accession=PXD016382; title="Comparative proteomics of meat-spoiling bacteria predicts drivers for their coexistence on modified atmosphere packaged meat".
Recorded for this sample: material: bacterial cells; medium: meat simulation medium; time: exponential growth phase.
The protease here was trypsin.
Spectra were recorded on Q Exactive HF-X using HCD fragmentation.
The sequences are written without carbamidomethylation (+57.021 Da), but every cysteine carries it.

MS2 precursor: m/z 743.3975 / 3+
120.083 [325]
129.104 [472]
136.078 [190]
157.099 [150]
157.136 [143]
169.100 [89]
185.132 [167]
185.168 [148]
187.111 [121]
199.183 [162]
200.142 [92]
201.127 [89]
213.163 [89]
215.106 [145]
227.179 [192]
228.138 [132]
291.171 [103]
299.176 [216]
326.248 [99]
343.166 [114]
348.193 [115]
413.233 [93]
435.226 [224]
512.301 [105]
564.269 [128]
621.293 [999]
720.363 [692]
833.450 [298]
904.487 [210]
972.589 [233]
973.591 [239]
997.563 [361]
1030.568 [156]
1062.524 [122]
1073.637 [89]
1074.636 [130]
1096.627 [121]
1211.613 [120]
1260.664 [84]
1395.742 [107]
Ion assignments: 291.171 -> y3 +SGK, 348.193 -> y4 +G, 435.226 -> y5 +S, 564.269 -> y6 +E, 621.293 -> y7 +G, 720.363 -> y8 +V, 833.450 -> y9 +I, 904.487 -> y10 +A, 157.099 -> b2 +GV, 1211.613 -> b11, 1395.742 -> b13 +LA, 187.111 -> y2-17, 129.104 -> a2, 157.136 -> int. LA-28, 185.132 -> int. LA, 185.168 -> int. IV-28, 213.163 -> int. IV, 120.083 -> imm. F, 136.078 -> imm. Y
Candidates, best first:
1. GVSFELYKGETLAIVGESGSGK - strong, 90%
Chemical formula: C99H158N24O34 | Error: +15.0 ppm | Bond coverage: 10 of 21 | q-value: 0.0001 | Taxon: Brochothrix thermosphacta | Neutral mass: 2227.171 Da | Order taken from the database: G1-V2, S3-T11, S20-K22